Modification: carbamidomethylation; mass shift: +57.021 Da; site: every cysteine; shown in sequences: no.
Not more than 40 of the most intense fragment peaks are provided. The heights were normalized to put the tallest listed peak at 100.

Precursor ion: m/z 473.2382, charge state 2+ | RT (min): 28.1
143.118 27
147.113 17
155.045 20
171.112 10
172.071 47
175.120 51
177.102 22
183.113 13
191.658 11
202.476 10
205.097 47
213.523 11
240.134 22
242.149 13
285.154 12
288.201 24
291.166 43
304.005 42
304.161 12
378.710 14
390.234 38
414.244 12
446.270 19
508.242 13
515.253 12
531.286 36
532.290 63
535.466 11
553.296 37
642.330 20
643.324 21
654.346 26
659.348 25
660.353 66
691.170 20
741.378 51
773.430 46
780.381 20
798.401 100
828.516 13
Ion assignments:
* 147.113 = y1
* 291.166 = y3
* 390.234 = y4
* 553.296 = y5
* 654.346 = y6
* 741.378 = y7
* 798.401 = y8
* 205.097 = b2
* 780.381 = y8-18
* 177.102 = a2
Peptide call: FGSTYVGSK
ID confidence: 99%
Competing matches: n/a
Elemental formula: C43H64N10O14 | Intensity explained: 36% | Backbone bonds with an ion: 7 of 8 | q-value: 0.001 | From protein: Mitochondrial import receptor subunit TOM40 homolog isoform X1 (tomm40, A0A8M6Z1R1) | Residues: 130-138 | Residues the ladder does not order: G7-S8

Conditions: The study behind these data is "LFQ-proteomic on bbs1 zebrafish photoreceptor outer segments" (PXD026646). Species: Danio rerio. Study of the role of Bbs1/BBSome in zebrafish photoreceptor outer segment protein composition. Outer segments were mechanically isolated and sucrose-gradient enriched from adult (5 month) zygotic bbs1 mutants and wild-type sibling controls (4 pooled samples each) and analysed by label-free quantitative proteomics. Sample conditions: material: photoreceptor outer segments (retina); genotype: wild type sibling; time: adult, 5 months; extract: sucrose gradient enriched outer segments. Protease: trypsin. These are HCD spectra acquired on Q Exactive HF.